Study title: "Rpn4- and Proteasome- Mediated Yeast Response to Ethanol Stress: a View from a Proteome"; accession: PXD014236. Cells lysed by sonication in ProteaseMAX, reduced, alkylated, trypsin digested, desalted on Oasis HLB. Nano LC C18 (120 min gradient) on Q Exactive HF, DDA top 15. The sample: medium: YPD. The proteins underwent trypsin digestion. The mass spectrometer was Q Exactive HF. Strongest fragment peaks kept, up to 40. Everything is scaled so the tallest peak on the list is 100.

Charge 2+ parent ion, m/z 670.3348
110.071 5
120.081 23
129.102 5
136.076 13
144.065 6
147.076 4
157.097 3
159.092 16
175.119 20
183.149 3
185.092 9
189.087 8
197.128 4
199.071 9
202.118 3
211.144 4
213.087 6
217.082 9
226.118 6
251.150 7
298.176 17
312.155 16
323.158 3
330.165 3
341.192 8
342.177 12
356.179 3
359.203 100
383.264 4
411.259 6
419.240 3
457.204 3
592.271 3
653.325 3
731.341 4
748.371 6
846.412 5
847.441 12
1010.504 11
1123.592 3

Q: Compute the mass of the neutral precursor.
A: 1338.655 Da, calculated as (m/z − 1.00728) × 2.

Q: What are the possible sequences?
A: DTLYVRPQSNF
Conf.: almost certain

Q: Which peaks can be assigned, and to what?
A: 120.08 = imm(F), 136.08 = imm(Y), 189.09 = a2+, 199.07 = b2-H2O+, 217.08 = b2+, 312.16 = b3-H2O+, 330.17 = b3+, 419.24 = int YVR, 592.27 = y5+, 731.34 = y6-NH3+, 748.37 = y6+, 847.44 = y7+, 1010.50 = y8+, 1123.59 = y9+

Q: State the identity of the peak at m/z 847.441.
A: For m/z 847.441, the assignment is y7+: the last 7 residues (VRPQSNF), charge 1+.

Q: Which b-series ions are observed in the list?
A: b2 and b3.